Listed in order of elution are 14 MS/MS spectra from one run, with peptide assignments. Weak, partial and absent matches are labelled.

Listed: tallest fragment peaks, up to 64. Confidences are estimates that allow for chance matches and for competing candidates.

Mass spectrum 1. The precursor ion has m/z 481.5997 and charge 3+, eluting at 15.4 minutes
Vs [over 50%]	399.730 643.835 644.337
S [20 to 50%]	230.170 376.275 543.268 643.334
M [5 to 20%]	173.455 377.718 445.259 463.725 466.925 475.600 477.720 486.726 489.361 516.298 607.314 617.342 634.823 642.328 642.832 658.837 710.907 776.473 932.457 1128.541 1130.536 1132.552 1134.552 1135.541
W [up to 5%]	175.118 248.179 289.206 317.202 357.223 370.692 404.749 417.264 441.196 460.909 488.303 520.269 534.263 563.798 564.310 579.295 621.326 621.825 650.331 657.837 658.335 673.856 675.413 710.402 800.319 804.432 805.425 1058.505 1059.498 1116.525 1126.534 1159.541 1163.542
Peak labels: 376.28 is y1, 489.36 is y2, 399.73 is y5^2+, 563.80 is y8^2+, 317.20 is b1, 445.26 is b2, 516.30 is b3, 289.21 is a1, 417.26 is a2, 488.30 is a3, 475.60 is p-18^3+, 230.17 is cleaved tag
Rank 1: (tmt)-SQAETGEIK(tmt) plus a sodium ion in place of a proton (+21.982 Da), site not determined
Confidence: probable

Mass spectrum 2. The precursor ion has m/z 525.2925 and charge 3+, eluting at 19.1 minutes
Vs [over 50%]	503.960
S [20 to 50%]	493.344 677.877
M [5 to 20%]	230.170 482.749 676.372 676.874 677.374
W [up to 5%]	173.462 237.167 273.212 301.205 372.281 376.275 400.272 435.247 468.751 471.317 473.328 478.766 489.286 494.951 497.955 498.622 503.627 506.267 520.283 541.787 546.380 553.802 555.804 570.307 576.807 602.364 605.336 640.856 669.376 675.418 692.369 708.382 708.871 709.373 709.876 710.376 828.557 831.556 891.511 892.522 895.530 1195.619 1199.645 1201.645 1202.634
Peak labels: 376.28 is y1, 546.38 is y3, 435.25 is y6^2+, 478.77 is y7^2+, 301.21 is b1, 400.27 is b2, 471.32 is b3, 273.21 is a1, 372.28 is a2, 503.96 is p-64^3+, 230.17 is cleaved tag
Rank 1: (tmt)-AVAM(ox)SATEGLK(tmt) with a sodium ion in place of a proton (+21.982 Da) (unlocalised)
Confidence: possible

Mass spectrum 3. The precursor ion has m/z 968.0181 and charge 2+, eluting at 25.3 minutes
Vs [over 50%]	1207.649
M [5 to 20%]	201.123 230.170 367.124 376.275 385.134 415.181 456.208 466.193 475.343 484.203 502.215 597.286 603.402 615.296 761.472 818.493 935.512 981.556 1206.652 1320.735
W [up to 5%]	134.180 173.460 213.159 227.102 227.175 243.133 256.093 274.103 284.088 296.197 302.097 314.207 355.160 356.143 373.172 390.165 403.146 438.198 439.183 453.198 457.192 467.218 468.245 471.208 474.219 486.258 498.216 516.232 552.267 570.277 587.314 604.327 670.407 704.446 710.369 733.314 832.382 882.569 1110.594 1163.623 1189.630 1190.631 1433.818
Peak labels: 376.28 is y1, 475.34 is y2, 603.40 is y3, 704.45 is y4, 761.47 is y5, 818.49 is y6, 981.56 is y7, 1110.59 is y8, 1207.65 is y9, 604.33 is y9^2+, 1320.74 is y10, 1433.82 is y11, 302.10 is b3, 403.15 is b4, 502.22 is b5, 615.30 is b6, 1189.63 is y9-18, 1190.63 is y9-17, 284.09 is b3-18, 385.13 is b4-18, 484.20 is b5-18, 597.29 is b6-18, 710.37 is b7-18, 274.10 is a3, 474.22 is a5, 201.12 is int TV, 213.16 is int VL, 227.10 is int PE, 227.18 is int LL, 296.20 is int TVL-18, 314.21 is int TVL, 373.17 is int GDTV, 390.17 is int PEY, 230.17 is cleaved tag
Rank 1: EGDTVLLPEYGGTQVK(tmt)
Confidence: confident

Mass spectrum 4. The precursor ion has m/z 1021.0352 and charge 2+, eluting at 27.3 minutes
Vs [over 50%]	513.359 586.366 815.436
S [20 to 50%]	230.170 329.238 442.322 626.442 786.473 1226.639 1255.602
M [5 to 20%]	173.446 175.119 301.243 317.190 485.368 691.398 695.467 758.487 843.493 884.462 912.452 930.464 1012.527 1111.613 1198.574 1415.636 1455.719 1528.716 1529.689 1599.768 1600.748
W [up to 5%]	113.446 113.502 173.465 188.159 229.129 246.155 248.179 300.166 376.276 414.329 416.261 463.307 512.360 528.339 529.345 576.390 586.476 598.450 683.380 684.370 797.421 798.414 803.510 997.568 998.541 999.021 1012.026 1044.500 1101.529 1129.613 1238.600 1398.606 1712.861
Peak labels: 175.12 is y1, 246.16 is y2, 317.19 is y3, 416.26 is y4, 529.35 is y5, 586.37 is y6, 815.44 is y9, 930.46 is y10, 1044.50 is y11, 1101.53 is y12, 1198.57 is y13, 1255.60 is y14, 1415.64 is y15, 1528.72 is y16, 329.24 is b1, 442.32 is b2, 513.36 is b3, 626.44 is b4, 786.47 is b5, 843.49 is b6, 997.57 is b8, 1111.61 is b9, 1226.64 is b10, 1455.72 is b13, 229.13 is y2-17, 300.17 is y3-17, 683.38 is y7-18, 684.37 is y7-17, 797.42 is y9-18, 798.41 is y9-17, 912.45 is y10-18, 1398.61 is y15-17, 301.24 is a1, 414.33 is a2, 485.37 is a3, 598.45 is a4, 1012.03 is p-18^2+, 1012.53 is p-17^2+, 230.17 is cleaved tag
Rank 1: (tmt)-VLAIC(cam)GPGNN(deam)GGDGLVAAR
Confidence: confident

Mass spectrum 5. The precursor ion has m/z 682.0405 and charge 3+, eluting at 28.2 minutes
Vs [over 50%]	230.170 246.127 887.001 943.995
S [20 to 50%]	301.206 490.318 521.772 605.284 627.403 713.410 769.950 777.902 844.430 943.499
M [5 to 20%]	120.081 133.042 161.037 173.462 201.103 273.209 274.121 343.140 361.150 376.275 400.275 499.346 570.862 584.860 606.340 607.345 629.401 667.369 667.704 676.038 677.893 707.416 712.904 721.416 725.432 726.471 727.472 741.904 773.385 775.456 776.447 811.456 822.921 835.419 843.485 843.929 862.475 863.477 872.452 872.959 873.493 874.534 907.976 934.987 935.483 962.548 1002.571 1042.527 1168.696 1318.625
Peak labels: no ion series assigned
Rank 1: unidentified

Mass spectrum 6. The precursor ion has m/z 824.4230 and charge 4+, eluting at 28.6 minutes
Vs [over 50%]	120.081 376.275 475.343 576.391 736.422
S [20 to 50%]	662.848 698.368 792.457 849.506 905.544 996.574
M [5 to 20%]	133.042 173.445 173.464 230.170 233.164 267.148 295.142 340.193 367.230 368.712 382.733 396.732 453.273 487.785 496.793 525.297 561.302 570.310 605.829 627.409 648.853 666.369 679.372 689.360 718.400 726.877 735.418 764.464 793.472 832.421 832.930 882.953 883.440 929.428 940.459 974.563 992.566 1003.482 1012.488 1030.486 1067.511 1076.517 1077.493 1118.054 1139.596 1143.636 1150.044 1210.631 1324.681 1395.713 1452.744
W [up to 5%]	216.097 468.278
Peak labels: 376.28 is y1, 475.34 is y2, 576.39 is y3, 736.42 is y4, 368.71 is y4^2+, 849.51 is y5, 996.57 is y6, 1143.64 is y7, 367.23 is b1, 468.28 is b2, 525.30 is b3, 679.37 is b5, 340.19 is b5^2+, 792.46 is b6, 396.73 is b6^2+, 905.54 is b7, 453.27 is b7^2+, 992.57 is b8, 496.79 is b8^2+, 1139.60 is b9, 570.31 is b9^2+, 1210.63 is b10, 605.83 is b10^2+, 1324.68 is b11, 662.85 is b11^2+, 1395.71 is b12, 698.37 is b12^2+, 1452.74 is b13, 726.88 is b13^2+, 832.42 is b15^2+, 882.95 is b16^2+, 940.46 is b17^2+, 1012.49 is b19^2+, 1076.52 is b20^2+, 1150.04 is b21^2+, 718.40 is y4-18, 974.56 is b8-18, 487.79 is b8-18^2+, 561.30 is b9-18^2+, 689.36 is b12-18^2+, 1003.48 is b19-18^2+, 1067.51 is b20-18^2+, 764.46 is a6, 216.10 is int NT, 267.15 is int FF-28, 295.14 is int FF, 120.08 is immonium F, 133.04 is immonium C(cam), 230.17 is cleaved tag, 832.93 is b15^2+ M+1
Rank 1: (tmt)-HTGPGILSM(ox)ANAGPNTN(deam)GSQFFIC(cam)TVK(tmt)
Confidence: probable
Lower-ranked matches: (tmt)-HTGPGILSM(ox)ANAGPN(deam)TNGSQFFIC(cam)TVK(tmt), unlikely
These differ only in where the modification sits.

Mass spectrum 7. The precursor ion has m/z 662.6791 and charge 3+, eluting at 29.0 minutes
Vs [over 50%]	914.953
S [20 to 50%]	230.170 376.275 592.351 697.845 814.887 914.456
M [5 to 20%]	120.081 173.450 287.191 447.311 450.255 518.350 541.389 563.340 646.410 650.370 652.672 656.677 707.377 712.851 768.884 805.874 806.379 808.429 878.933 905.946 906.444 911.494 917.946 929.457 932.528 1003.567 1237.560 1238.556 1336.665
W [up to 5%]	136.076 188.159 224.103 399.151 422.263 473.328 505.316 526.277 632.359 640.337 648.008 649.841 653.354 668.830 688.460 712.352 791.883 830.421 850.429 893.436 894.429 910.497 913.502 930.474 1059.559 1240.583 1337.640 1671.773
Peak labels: 376.28 is y1, 505.32 is y2, 592.35 is y3, 830.42 is y5, 929.46 is y6, 1336.67 is y9, 668.83 is y9^2+, 712.35 is y10^2+, 768.88 is y11^2+, 850.43 is y12^2+, 287.19 is b1, 450.26 is b2, 563.34 is b3, 650.37 is b4, 910.50 is b6, 632.36 is b4-18, 422.26 is a2, 656.68 is p-18^3+, 120.08 is immonium F, 136.08 is immonium Y, 230.17 is cleaved tag, 712.85 is y10^2+ M+1
Rank 1: (tmt)-GYISPYFVTDSEK(tmt) and a sodium ion in place of a proton (+21.982 Da), position not fixed by the fragments
Confidence: probable

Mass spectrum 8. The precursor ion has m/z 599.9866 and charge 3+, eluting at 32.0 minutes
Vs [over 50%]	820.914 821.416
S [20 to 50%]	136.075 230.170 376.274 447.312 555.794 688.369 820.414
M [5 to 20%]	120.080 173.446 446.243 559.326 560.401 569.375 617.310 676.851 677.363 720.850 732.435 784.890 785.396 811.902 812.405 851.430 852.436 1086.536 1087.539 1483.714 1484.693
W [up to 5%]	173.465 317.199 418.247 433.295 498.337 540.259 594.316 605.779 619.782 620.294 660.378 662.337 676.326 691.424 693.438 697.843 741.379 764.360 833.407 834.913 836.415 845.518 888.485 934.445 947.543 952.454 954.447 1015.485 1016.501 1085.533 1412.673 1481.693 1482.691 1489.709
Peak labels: no ion series assigned
Rank 1: unknown

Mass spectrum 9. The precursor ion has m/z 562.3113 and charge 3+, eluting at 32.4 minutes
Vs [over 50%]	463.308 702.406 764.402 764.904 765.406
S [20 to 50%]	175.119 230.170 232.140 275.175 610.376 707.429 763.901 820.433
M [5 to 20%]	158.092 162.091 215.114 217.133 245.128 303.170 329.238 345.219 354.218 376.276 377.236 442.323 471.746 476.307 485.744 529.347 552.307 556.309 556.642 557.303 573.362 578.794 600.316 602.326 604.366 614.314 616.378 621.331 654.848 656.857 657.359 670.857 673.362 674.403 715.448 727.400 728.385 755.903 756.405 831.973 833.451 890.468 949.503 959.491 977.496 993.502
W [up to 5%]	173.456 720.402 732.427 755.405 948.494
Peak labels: 175.12 is y1, 232.14 is y2, 529.35 is y5, 616.38 is y6, 715.45 is y7, 654.85 is y13^2+, 377.24 is b1, 476.31 is b2, 604.37 is b3, 732.43 is b5, 158.09 is y1-17, 215.11 is y2-17, 993.50 is y10-17, 556.31 is p-18^3+, 230.17 is cleaved tag, 556.64 is p-18^3+ M+1
Rank 1: (tmt)-FVQAGSEVSALLGR plus a sodium ion in place of a proton (+21.982 Da), site not determined
Confidence: probable
Probable co-eluting peptide: (tmt)-VLMEMGSPFSK(tmt) (3+, m/z 561.98): 376.28 is y1, 442.32 is b2, 463.31 is y2, 573.36 is b3, 610.38 is y3, 702.41 is b4, 707.43 is y4, 833.45 is b5, 890.47 is b6, 977.50 is b7

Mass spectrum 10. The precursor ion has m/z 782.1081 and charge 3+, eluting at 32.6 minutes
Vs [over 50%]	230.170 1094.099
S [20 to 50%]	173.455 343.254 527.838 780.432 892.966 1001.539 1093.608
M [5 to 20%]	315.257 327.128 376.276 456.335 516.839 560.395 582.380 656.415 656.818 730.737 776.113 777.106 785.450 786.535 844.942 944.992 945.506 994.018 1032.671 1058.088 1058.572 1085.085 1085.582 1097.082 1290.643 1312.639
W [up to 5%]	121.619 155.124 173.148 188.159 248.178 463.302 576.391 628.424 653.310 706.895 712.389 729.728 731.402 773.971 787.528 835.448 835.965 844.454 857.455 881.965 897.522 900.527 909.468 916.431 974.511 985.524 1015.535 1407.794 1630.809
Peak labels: 376.28 is y1, 560.40 is y3, 1032.67 is y5, 516.84 is y5^2+, 706.90 is y8^2+, 780.43 is y9^2+, 844.94 is y10^2+, 909.47 is y11^2+, 944.99 is y12^2+, 1001.54 is y13^2+, 343.25 is b1, 456.34 is b2, 656.42 is b4, 785.45 is b5, 1312.64 is b9, 835.45 is b10^2+, 892.97 is b11^2+, 835.97 is y10-18^2+, 315.26 is a1, 628.42 is a4, 776.11 is p-18^3+, 230.17 is cleaved tag
Rank 1: (tmt)-ILAEEFGWDK(tmt)DLAK(tmt) and a sodium ion in place of a proton (+21.982 Da), position not fixed by the fragments
Confidence: probable

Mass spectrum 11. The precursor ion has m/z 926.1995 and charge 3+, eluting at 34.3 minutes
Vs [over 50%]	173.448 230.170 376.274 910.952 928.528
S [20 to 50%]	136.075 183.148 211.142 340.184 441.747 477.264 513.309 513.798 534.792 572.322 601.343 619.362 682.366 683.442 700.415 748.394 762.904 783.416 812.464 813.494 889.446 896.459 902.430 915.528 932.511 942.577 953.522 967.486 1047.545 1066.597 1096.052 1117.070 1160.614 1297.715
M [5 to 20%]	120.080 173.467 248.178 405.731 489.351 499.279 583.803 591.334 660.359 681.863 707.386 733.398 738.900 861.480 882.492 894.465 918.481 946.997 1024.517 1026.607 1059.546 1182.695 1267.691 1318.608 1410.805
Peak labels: 376.27 is y1, 683.44 is y4, 812.46 is y5, 1026.61 is y7, 513.80 is y7^2+, 1182.70 is y9, 1297.72 is y10, 1410.81 is y11, 601.34 is b4, 700.42 is b5, 813.49 is b6, 928.53 is b7, 1267.69 is b10, 340.18 is int PLE, 230.17 is cleaved tag
Rank 1: (tmt)-SLGNVIDPLEVIN(deam)GVTLEGLHK(tmt)
Confidence: probable

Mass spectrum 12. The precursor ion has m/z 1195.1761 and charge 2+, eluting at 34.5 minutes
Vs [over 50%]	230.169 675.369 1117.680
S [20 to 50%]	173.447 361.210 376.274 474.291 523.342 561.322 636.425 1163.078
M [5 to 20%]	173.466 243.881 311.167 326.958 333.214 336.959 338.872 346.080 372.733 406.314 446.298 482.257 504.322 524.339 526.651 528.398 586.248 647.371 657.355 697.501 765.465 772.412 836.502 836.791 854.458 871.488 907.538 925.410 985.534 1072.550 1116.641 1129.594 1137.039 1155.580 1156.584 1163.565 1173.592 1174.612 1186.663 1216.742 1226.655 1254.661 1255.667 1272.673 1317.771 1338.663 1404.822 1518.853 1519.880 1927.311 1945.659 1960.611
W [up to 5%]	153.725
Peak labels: 376.27 is y1, 523.34 is y2, 636.43 is y3, 765.47 is y4, 836.50 is y5, 907.54 is y6, 1117.68 is y8, 1216.74 is y9, 1317.77 is y10, 1404.82 is y11, 1518.85 is y12, 361.21 is b1, 474.29 is b2, 561.32 is b3, 675.37 is b4, 772.41 is b5, 871.49 is b6, 985.53 is b7, 1072.55 is b8, 1173.59 is b9, 1272.67 is b10, 657.36 is b4-18, 854.46 is b6-17, 1155.58 is b9-18, 1156.58 is b9-17, 1254.66 is b10-18, 1255.67 is b10-17, 333.21 is a1, 446.30 is a2, 647.37 is a4, 1186.66 is p-17^2+, 311.17 is int NPV, 482.26 is int PIAAE, 230.17 is cleaved tag
Rank 1: (tmt)-MISNPVNSTVPIAAEIFK(tmt)
Confidence: confident

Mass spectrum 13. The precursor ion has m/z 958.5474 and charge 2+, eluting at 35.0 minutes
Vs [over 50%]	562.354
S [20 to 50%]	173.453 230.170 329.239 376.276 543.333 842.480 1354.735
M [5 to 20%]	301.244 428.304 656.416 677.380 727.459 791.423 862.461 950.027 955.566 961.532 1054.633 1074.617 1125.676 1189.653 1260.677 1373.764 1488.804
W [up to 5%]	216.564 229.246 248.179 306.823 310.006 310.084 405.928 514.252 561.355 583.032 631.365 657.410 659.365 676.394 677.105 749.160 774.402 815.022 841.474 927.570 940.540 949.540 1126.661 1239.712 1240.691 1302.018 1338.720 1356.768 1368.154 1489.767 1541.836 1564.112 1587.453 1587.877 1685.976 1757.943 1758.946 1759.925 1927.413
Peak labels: 376.28 is y1, 562.35 is y2, 677.38 is y3, 791.42 is y4, 862.46 is y5, 961.53 is y6, 1074.62 is y7, 1189.65 is y8, 1260.68 is y9, 1373.76 is y10, 1488.80 is y11, 1587.88 is y12, 329.24 is b1, 428.30 is b2, 543.33 is b3, 656.42 is b4, 727.46 is b5, 842.48 is b6, 955.57 is b7, 1054.63 is b8, 1125.68 is b9, 1239.71 is b10, 1354.74 is b11, 774.40 is y4-17, 301.24 is a1, 927.57 is a7, 949.54 is p-18^2+, 950.03 is p-17^2+, 230.17 is cleaved tag
Rank 1: (tmt)-VVDLADIVANN(deam)WK(tmt)
Confidence: probable

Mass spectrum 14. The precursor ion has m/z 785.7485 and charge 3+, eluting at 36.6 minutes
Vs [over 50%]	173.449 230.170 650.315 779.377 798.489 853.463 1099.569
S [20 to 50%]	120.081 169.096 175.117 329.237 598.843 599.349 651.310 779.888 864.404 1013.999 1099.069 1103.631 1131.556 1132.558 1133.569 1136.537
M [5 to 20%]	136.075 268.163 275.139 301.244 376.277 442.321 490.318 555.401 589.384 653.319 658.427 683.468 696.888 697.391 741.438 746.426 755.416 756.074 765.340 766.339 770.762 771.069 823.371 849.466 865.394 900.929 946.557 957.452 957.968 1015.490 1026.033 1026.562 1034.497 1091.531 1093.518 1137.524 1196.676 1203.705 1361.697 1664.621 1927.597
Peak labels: no ion series assigned
Rank 1: unassigned

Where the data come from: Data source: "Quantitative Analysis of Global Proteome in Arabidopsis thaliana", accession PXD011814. organism=Arabidopsis thaliana. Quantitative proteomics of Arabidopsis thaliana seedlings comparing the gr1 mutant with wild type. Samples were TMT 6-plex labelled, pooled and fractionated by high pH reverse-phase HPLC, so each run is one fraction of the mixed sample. Experimental condition: material: seedling. The sample was digested using trypsin. How were the spectra acquired? On Q Exactive, using HCD.